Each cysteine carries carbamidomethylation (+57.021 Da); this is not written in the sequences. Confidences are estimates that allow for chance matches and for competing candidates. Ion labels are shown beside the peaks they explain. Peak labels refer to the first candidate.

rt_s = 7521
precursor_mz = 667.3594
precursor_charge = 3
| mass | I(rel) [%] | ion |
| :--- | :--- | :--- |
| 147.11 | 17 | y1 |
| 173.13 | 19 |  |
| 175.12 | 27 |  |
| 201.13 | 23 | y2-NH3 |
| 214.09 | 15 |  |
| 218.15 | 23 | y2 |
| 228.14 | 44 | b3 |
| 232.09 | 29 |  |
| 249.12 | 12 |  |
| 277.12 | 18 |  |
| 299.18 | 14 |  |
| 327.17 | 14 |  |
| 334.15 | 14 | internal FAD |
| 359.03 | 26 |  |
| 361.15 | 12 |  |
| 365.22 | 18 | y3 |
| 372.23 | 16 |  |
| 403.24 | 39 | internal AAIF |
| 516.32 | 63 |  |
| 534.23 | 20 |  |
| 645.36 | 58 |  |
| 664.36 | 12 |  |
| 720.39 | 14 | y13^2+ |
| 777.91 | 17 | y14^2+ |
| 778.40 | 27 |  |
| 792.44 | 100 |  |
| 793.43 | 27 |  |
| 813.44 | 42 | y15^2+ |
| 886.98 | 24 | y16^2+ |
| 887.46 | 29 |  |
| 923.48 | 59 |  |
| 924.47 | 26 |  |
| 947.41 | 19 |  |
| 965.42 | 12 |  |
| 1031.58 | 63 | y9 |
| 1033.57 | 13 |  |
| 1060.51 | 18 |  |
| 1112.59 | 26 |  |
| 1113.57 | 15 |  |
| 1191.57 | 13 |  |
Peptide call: GGLFADIASHPWQAAIFAK - 90%
PTMs: none; Formula: C95H138N24O24; Intensity explained: 31%; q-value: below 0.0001; Protein's organism: Homo sapiens; Residues the ladder does not order: G1-L3, I7-H10, P11-I16

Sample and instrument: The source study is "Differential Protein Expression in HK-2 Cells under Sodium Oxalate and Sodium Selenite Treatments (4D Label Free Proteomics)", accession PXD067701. Source species: Homo sapiens. Sample conditions: strain: HK-2; material: cells. Enzyme: trypsin. Acquisition: HCD on Q Exactive.